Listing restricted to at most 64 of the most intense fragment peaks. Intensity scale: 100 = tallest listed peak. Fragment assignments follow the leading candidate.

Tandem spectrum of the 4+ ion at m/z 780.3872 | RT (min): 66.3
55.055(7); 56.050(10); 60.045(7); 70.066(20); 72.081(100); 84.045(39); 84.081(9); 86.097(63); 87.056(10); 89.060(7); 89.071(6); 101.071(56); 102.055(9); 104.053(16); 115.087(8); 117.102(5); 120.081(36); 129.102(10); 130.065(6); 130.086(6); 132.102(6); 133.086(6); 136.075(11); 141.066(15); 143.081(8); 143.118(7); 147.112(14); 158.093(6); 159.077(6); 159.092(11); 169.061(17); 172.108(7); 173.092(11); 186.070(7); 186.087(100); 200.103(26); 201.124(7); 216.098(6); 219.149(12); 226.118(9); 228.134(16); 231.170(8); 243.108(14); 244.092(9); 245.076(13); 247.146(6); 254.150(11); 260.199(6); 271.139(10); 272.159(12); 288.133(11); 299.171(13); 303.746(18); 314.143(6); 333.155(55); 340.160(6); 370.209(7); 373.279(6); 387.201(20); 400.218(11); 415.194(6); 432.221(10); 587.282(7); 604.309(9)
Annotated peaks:
  147.112 y1 +K
  260.199 y2 +I
  373.279 y3 +L
  186.087 b2 +AN
  333.155 b3 +F
  432.221 b4 +V
  604.309 b6 +TA
  129.102 y1-H2O
  130.086 y1-NH3
  169.061 b2-NH3
  415.194 b4-NH3
  587.282 b6-NH3
  158.093 a2
  115.087 internal AA-CO
  141.066 internal SA-H2O
  143.081 internal AA
  159.077 internal SA
  172.108 internal QA-CO
  173.092 internal TA
  200.103 internal QA
  201.124 internal VT
  216.098 internal QS
  219.149 internal FV-CO
  228.134 internal VQ
  243.108 internal NQ
  245.076 internal DE
  247.146 internal FV
  254.150 internal VTA-H2O
  271.139 internal QAA
  272.159 internal VTA
  299.171 internal AVQ
  314.143 internal NQA
  370.209 internal AVQA
  400.218 internal TAVQ
  60.045 imm S
  72.081 imm V
  84.045 imm E-H2O
  84.081 imm K-NH3
  86.097 imm L/I
  87.056 imm N
  101.071 imm Q
  102.055 imm E
  104.053 imm M
  120.081 imm F
First choice: ANFVTAVQAAQSADEMNQALADFHTNLIK 90%
Chemical formula: C135H212N38O45S | Mass error: +0.2 ppm | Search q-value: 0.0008 | Protein: Cell surface protein (FTRO_0010630, A0A3F3H751) | Location: 81-109 | Species: Fructobacillus tropaeoli | Precursor neutral mass: 3117.520 Da

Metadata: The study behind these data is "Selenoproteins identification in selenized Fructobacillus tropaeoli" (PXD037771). The sample was obtained from Fructobacillus tropaeoli. Conditions of this sample: strain: CRL 2034; material: cell-free extract; medium: MRSf; time: 24 h growth; extract: size-exclusion chromatography selenium peak fraction, trypsin digest. Digestion: trypsin. The fragmentation method was HCD, and the measurements were made on Q Exactive HF.